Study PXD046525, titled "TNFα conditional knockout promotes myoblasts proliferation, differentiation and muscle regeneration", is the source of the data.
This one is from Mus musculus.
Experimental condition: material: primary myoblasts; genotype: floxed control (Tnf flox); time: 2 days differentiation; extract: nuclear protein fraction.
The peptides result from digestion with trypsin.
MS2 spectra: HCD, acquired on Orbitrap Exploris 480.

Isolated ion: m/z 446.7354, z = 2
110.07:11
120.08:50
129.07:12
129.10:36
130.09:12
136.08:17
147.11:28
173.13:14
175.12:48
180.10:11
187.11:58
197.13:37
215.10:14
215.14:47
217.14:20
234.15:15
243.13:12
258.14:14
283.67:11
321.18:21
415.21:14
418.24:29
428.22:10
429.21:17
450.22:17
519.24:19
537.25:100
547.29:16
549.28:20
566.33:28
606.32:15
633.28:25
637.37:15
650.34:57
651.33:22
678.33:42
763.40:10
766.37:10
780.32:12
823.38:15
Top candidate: ELLSESSK (firm)
Modifications: none | Calculated monoisotopic mass: 891.4549 Da | Precursor mass error: +1.5 ppm | Intensity explained: 37% | Backbone bonds with an ion: 6 of 7 | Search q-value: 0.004 | Protein's organism: Mus musculus | Stretches of unproven order: E1-L2
Fragment annotation: y1-H2O+ 129.10, y1-NH3+ 130.09, y1+ 147.11, a2+ 215.14, y2+ 234.15, b2+ 243.13, y3+ 321.18, y4+ 450.22, y5-H2O+ 519.24, y5+ 537.25, y6+ 650.34